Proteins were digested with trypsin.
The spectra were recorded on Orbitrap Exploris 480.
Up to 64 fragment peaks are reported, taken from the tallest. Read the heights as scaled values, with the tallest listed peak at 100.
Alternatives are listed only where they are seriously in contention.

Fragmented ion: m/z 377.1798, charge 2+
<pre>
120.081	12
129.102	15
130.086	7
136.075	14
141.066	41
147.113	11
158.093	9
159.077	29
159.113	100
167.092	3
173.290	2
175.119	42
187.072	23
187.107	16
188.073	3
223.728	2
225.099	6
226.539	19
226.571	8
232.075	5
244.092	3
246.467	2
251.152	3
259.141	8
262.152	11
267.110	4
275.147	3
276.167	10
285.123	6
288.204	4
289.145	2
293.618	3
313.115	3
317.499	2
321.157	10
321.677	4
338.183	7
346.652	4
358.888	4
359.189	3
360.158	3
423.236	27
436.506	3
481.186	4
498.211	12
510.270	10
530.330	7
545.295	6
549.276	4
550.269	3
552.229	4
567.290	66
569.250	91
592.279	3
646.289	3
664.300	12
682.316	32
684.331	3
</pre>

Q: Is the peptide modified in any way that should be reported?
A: Negative.

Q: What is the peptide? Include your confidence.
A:
#1 ADGSFTR (near certain, 99%)

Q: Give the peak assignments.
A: imm(F) at 120.081, y1-NH3 at 158.093, a2 at 159.077, y1 at 175.119, b2 at 187.072, b2 isotope at 188.073, b3 at 244.092, y2-NH3 at 259.141, y5-H2O 2+ at 275.147, y2 at 276.167, b4-H2O at 313.115, y3 at 423.236, y4 at 510.270, y5-H2O at 549.276, y5-NH3 at 550.269, y5 at 567.290, y6-H2O at 664.300, y6 at 682.316

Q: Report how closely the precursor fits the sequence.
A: Theory gives m/z 377.1799; the error is then -0.4 ppm.

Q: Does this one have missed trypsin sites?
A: No.